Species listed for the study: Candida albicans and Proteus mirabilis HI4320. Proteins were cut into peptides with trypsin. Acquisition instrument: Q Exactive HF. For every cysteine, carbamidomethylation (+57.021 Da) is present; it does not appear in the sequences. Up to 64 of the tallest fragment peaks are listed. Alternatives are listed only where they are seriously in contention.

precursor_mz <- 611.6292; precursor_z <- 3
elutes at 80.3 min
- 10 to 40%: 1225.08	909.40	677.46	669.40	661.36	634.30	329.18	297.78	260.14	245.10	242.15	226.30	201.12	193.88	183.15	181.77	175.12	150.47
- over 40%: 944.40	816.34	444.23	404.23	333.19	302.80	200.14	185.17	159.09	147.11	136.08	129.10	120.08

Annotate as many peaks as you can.
147.11: y1 +K, 333.19: y2 +W, 404.23: y3 +A, 661.36: y6 +SAV, 444.23: b3 +TWR, 816.34: b6 +PCD, 944.40: b7 +Q, 129.10: y1-18, 260.14: a2, 242.15: internal AVA, 329.18: internal SAVA, 159.09: immonium W

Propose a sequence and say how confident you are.
TWRPCDQVESAVAWK (very high)